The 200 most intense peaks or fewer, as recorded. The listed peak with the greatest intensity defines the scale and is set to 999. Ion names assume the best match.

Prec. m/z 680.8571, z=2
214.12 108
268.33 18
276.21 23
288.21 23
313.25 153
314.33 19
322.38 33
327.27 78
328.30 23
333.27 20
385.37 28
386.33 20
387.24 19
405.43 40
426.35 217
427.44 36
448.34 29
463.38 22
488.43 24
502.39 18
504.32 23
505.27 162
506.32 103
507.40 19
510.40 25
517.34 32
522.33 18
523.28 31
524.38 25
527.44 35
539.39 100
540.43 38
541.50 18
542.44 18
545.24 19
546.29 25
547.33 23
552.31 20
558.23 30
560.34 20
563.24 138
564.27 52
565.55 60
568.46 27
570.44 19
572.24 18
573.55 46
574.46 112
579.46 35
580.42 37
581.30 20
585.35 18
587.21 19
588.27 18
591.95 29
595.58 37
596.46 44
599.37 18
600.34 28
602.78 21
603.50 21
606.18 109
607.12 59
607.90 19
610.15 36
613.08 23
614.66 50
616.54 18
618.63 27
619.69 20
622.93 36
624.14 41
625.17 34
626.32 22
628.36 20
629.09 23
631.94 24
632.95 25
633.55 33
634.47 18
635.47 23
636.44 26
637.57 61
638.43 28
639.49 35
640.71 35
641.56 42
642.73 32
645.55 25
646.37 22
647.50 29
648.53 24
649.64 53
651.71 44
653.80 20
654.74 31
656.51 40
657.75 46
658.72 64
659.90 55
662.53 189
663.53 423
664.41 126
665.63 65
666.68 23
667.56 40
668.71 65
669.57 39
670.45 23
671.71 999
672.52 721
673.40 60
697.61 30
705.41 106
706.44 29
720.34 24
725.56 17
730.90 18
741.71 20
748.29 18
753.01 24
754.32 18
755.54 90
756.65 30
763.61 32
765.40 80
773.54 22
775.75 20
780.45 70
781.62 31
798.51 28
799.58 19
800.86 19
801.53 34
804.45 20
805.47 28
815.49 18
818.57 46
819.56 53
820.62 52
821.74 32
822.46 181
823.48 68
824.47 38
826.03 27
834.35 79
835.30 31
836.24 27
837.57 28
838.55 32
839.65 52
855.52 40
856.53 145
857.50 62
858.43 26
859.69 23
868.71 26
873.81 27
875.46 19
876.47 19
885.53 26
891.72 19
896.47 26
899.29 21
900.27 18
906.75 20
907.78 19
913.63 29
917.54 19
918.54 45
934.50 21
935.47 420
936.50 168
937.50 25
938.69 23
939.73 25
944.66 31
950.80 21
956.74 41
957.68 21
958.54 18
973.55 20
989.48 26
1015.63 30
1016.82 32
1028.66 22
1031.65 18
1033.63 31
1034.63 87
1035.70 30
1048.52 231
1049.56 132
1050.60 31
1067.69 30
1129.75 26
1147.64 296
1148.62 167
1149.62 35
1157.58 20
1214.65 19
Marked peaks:
448.34,y4
505.27,y5 +G
606.18,y6 +T
705.41,y7 +V
935.47,y9 +TE
1048.52,y10 +I
1147.64,y11 +V
574.46,y11^2
214.12,b2 +NV
313.25,b3 +V
426.35,b4 +I
527.44,b5 +T
656.51,b6 +E
755.54,b7 +V
856.53,b8 +T
913.63,b9 +G
1028.66,b10 +D
1157.58,b11 +E
510.40,b5-NH3
838.55,b8-H2O
896.47,b9-NH3
671.71,prec-H2O^2
427.44,b4 isotope
706.44,y7 isotope
756.65,b7 isotope
857.50,b8 isotope
936.50,y9 isotope
1049.56,y10 isotope
1148.62,y11 isotope
What it could be:
* NVVITEVTGDEGK - 0.90

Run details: Species listed for the study: Bathymodiolus thermophilus and Bathymodiolus azoricus. Sample conditions: material: gill tissue. Digestion: trypsin. Fragment tolerance: 0.5 m/z.